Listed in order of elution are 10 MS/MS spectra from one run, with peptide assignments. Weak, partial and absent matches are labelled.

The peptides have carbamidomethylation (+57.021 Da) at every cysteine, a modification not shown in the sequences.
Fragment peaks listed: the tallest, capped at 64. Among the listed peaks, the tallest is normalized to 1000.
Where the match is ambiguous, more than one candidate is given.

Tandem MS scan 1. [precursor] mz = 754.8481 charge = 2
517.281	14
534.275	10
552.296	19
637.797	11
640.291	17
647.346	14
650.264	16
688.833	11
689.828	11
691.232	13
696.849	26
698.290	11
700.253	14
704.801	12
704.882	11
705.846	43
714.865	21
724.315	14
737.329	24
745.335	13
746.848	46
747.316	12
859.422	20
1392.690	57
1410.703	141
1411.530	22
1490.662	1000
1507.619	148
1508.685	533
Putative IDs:
1. QTPRS[Phospho]PDSTANVR [80%]
2. QT[Phospho]PRSPDSTANVR [10%]
The site of the modification is ambiguous.
Fragment ions under the best match:
647.346  y6
859.422  y8
640.291  y11++
650.264  b5
747.316  b6
1508.685  parent

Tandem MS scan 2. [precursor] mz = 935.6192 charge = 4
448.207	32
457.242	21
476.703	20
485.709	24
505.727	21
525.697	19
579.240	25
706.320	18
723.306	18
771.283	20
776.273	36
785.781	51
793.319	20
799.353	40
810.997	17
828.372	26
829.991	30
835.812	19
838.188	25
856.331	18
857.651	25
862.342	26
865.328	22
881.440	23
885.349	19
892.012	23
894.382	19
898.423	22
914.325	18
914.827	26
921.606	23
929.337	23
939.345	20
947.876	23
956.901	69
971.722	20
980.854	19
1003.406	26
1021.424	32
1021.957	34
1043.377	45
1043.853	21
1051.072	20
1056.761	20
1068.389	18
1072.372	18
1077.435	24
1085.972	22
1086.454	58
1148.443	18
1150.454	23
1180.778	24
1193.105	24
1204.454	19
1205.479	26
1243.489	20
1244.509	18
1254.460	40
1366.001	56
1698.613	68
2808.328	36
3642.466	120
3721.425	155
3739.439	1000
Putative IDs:
1. KAEQGS[Phospho]EEEGEGEEEEEEGGESKADDPY[Phospho]AHLSK [90%]
Molecular formula: C145H221N39O73P2; Order taken from the database: E3-Q4, G5-E8, G10-E11, G12-E13, G20-E21, S22-D25, P27-K33
Fragment ions:
448.207  y7++
505.727  y8++
706.320  y12++
799.353  y14++
956.901  y17++
1021.424  y18++
1150.454  y20++
1243.489  y22++
1180.778  y31+++
1204.454  y32+++
457.242  b4
939.345  b8
1068.389  b9
1254.460  b11
1698.613  b15
914.325  b16++
1043.377  b18++
1077.435  y19-NH3++
485.709  b9-H3PO4++
525.697  b9-H2O++
776.273  b14-H2O++
865.328  b16-H3PO4++
3739.439  parent
914.827  b16++ isotope

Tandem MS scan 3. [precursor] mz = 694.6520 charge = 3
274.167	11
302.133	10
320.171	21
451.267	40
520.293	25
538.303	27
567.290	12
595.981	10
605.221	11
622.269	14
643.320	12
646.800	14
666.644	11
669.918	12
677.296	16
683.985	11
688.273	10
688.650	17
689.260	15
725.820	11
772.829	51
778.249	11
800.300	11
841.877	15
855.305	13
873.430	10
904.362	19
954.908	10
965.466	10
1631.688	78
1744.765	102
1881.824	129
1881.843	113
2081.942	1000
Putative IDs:
1. SLHLSPQEQSASY[Phospho]QDRR [90%]
Molecular formula: C83H133N28O33P; Order taken from the database: S1-L2, P6-A11, S12-R17
Fragment ions:
904.362  y6
772.829  y12++
1631.688  y13
1744.765  y14
1881.824  y15
451.267  b4
538.303  b5
320.171  b3-H2O
520.293  b5-H2O
688.650  parent-H2O+++
2081.942  parent

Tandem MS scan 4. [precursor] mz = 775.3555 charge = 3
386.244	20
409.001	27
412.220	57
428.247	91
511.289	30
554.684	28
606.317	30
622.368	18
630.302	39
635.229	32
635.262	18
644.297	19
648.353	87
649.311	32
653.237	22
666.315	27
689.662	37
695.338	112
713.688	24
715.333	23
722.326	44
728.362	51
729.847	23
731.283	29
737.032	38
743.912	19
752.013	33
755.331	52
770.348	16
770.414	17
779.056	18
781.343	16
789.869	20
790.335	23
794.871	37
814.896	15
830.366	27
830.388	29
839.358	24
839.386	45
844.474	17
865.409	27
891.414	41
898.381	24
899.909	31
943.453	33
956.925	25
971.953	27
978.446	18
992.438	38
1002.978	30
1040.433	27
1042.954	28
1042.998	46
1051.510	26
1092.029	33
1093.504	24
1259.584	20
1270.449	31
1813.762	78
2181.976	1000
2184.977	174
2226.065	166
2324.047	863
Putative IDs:
1. AAPTAVHPVRDY[Phospho]AAQTS[Phospho]PSPK [95%]
Molecular formula: C95H152N28O36P2; Order taken from the database: R10-A13, A14-Q15, P18-K21
Fragment ions:
428.247  y4
790.335  y13++
1813.762  y15
956.925  y16++
992.438  y17++
1042.954  y18++
2181.976  y19
412.220  b5
511.289  b6
648.353  b7
844.474  b9
715.333  b13++
814.896  b15++
865.409  b16++
789.869  y14-H3PO4++
898.381  y15-H2O++
943.453  y17-H3PO4++
899.909  b17-H3PO4++
2324.047  parent

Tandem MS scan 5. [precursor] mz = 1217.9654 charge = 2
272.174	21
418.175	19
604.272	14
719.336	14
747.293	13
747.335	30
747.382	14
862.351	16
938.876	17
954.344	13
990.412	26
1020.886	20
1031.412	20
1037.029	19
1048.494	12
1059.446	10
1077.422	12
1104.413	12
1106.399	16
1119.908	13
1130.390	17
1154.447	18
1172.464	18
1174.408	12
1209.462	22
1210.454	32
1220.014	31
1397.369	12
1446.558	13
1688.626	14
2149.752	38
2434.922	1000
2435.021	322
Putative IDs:
1. VSVCAETY[Phospho]NPDEEEEDTDPR [90%]
Molecular formula: C95H144N25O46PS; Order taken from the database: V1-V3, C4-T7, Y8-N9, P10-E12, E13-D18, P19-R20
Fragment ions:
272.174  y2
990.412  y8
1688.626  y13
2149.752  y17
747.335  b7
1104.413  b9
1209.462  parent-NH3++

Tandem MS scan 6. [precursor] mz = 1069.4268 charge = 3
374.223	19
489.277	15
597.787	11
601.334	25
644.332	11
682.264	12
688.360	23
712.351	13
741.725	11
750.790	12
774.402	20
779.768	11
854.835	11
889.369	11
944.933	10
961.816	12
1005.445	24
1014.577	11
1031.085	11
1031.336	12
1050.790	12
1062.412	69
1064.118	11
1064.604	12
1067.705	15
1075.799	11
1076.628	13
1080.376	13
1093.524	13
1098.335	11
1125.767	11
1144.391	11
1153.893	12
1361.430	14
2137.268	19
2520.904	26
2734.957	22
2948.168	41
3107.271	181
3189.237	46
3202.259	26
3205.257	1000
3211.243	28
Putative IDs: no reliable match

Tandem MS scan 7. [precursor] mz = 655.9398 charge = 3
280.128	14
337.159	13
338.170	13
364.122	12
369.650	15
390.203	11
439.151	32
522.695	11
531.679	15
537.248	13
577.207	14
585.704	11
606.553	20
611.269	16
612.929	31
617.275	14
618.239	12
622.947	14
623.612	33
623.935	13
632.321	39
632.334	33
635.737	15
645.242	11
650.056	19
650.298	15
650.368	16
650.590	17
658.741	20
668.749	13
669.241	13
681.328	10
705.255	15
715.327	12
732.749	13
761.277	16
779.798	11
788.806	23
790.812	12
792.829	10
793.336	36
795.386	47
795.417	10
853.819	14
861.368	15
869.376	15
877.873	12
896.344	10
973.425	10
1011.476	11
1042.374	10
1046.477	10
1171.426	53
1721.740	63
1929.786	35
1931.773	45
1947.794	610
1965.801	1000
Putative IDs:
1. EDHGRGY[Phospho]FEYIEENK [90%]
Molecular formula: C83H117N22O32P; Order taken from the database: E1-D2, R5-F8, I11-E12, E13-K15
Fragment ions:
390.203  y3
632.321  y5
795.386  y6
792.829  y12++
1721.740  y13
861.368  y13++
439.151  b4
1042.374  b8
1171.426  b9
788.806  b12++
364.122  b3-H2O
577.207  b9-H2O++
658.741  b10-H2O++
779.798  b12-H2O++
1965.801  parent

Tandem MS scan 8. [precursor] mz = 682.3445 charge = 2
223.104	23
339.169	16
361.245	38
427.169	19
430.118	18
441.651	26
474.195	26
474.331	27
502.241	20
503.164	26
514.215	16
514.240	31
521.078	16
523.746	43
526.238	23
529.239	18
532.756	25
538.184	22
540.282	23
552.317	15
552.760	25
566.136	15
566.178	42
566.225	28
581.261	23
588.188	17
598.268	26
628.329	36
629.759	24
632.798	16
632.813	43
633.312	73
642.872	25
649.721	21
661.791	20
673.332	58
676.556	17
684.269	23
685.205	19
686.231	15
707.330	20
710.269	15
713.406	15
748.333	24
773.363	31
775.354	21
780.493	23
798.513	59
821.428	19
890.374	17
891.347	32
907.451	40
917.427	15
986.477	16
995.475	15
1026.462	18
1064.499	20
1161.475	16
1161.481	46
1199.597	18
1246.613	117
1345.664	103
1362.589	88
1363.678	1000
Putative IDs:
1. Y[Phospho]GQHPNIITLK [90%]
Molecular formula: C59H95N16O19P; Order taken from the database: Y1-H4, P5-I7, T9-K11
Fragment ions:
361.245  y3
474.331  y4
798.513  y7
566.178  b4
780.493  y7-H2O
552.317  y10-NH3++
538.184  a4
673.332  parent-H2O++
1363.678  parent

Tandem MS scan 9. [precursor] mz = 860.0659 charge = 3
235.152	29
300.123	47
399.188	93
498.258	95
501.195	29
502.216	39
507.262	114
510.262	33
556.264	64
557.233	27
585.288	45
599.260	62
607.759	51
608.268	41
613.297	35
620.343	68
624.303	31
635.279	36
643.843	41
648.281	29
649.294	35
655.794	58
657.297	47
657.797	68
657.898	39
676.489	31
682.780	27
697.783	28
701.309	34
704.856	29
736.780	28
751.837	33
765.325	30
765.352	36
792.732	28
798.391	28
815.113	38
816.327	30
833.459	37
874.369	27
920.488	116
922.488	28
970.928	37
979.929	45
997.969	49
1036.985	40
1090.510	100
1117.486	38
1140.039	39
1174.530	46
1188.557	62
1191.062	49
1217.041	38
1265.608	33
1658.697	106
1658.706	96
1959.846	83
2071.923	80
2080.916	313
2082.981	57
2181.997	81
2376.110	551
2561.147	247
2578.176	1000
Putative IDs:
1. SDPVVSY[Phospho]RETVSEESNVLCLSK [99%]
Molecular formula: C105H173N28O43PS; Order taken from the database: S1-D2, Y7-E9, S12-E13, N16-V17, C19-K22
Fragment ions:
507.262  y4
620.343  y5
833.459  y7
920.488  y8
1265.608  y11
2080.916  y17
1090.510  y18++
1140.039  y19++
2376.110  y20
1188.557  y20++
300.123  b3
399.188  b4
498.258  b5
585.288  b6
557.233  b9++
607.759  b10++
657.297  b11++
765.325  b13++
1658.697  b14
979.929  b17++
2071.923  b18
624.303  y11-H2O++
648.281  b11-H2O++
970.928  b17-H2O++
2578.176  parent
657.797  b11++ isotope

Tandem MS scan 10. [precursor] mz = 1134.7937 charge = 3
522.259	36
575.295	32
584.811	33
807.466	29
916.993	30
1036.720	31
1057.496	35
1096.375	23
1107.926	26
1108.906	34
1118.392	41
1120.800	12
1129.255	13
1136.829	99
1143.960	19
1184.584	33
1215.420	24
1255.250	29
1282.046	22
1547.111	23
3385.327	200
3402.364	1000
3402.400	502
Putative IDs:
1. CDDS[Phospho]PRTPSNTPSAEADWS[Phospho]PGLELHPDYK [20%]
2. CDDSPRT[Phospho]PSNTPSAEADWS[Phospho]PGLELHPDYK [10%]
3. CDDS[Phospho]PRTPSNT[Phospho]PSAEADWSPGLELHPDYK [10%]
4. CDDSPRT[Phospho]PSNT[Phospho]PSAEADWSPGLELHPDYK [5%]
The site of the modification is ambiguous.
Fragment ions under the best match:
522.259  y4
584.811  y10++
1096.375  b9
1547.111  b27++
1108.906  b19-H2O++
3402.364  parent

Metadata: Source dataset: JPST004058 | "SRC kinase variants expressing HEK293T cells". The sample was sourced from Homo sapiens. HEK293T cells expressing GFP-fused SRC kinase domain variants were compared with GFP-only control cells. Phosphopeptides were enriched and analysed by phosphoproteomics to study the effects of the variants. Recorded for this sample: strain: HEK293T; material: cell lysate; extract: TiO2 phosphopeptide enrichment. Digestion enzyme: trypsin.